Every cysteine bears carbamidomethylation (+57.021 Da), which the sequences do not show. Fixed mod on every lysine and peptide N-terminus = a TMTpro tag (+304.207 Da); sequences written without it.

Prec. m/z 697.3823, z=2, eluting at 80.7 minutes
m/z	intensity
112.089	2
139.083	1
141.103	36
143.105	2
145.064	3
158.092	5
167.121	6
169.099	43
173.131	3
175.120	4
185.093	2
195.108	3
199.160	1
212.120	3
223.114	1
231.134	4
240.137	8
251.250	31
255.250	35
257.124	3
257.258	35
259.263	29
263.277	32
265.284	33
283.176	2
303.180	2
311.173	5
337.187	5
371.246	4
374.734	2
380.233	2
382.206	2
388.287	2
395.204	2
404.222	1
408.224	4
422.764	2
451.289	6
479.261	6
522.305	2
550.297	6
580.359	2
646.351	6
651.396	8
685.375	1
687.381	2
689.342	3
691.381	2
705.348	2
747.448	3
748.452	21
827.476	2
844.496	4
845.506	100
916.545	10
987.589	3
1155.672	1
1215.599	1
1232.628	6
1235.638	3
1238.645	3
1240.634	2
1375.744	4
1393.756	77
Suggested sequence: SLQDLEQTR (90%)
Modified residues: only the fixed ones
Molecular formula: C52[13C]7H101N15[15N]2O21
Calculated monoisotopic mass: 1392.7533 Da
Explained intensity: 14%
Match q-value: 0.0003
From protein: Required for excision 1-B domain containing (Rex1bd, G3H492)
Taxon: Cricetulus griseus
Measured neutral mass: 1392.750 Da
Peaks accounted for:
158.09,y(1)-NH3
175.12,y(1)
404.22,y(3)
646.35,y(5)
1393.76,prec

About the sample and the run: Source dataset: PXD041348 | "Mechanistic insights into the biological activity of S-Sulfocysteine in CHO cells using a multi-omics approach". Sample organism: Cricetulus griseus. The proteins had been digested by trypsin. Instrument used: timsTOF Pro.